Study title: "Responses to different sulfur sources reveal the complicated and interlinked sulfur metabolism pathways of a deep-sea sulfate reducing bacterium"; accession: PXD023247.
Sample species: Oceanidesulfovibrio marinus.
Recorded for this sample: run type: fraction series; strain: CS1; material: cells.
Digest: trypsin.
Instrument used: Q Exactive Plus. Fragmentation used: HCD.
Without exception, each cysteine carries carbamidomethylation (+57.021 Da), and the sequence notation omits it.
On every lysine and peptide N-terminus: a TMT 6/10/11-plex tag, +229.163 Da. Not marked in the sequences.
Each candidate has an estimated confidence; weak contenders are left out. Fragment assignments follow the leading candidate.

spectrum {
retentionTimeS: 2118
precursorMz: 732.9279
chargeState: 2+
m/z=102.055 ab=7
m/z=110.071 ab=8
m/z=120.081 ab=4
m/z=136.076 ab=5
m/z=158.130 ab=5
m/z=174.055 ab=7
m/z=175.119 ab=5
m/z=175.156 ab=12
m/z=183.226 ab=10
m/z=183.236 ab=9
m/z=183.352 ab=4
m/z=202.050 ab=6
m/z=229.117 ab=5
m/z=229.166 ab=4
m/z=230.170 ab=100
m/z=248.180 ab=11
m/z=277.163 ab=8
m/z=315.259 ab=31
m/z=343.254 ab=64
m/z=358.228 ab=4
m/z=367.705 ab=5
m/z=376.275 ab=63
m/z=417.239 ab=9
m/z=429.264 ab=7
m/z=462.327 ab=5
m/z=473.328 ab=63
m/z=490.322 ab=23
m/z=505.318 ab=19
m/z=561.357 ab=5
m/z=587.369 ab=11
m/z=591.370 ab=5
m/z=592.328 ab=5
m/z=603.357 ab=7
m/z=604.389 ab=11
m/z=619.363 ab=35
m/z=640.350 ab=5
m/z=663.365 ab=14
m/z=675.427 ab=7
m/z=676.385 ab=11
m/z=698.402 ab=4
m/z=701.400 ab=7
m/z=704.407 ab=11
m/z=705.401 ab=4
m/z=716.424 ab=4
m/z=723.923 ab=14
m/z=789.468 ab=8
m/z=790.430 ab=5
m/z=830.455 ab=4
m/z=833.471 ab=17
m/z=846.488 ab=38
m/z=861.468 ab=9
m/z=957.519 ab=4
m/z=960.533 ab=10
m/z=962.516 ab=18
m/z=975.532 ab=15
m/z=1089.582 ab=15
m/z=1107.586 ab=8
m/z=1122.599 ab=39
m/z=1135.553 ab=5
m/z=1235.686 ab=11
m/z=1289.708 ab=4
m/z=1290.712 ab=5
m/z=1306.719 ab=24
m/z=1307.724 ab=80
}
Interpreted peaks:
| m/z | ion |
|---|---|
| 376.275 | y1 +K |
| 505.318 | y2 +E |
| 604.389 | y3 +V |
| 675.427 | y4 +A |
| 789.468 | y6 +GG |
| 846.488 | y7 +G |
| 975.532 | y8 +E |
| 1122.599 | y9 +F |
| 343.254 | b1 +L |
| 490.322 | b2 +F |
| 619.363 | b3 +E |
| 676.385 | b4 +G |
| 790.430 | b6 +GG |
| 861.468 | b7 +A |
| 960.533 | b8 +V |
| 1089.582 | b9 +E |
| 957.519 | y8-18 |
| 315.259 | a1 |
| 462.327 | a2 |
| 591.370 | a3 |
| 833.471 | a7 |
| 723.923 | parent-18^2 |
| 229.117 | internal-VE |
| 102.055 | imm(E) |
| 120.081 | imm(F) |
| 230.170 | tag ion |
Likeliest peptide: LFEGGGAVEK - 0.99
Molecular formula: C61[13C]8H111N13[15N]2O19
Explained intensity: 57%
Cleavages seen: 8 of 9
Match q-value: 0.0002
Observed mass: 1463.841 Da
Order taken from the database: none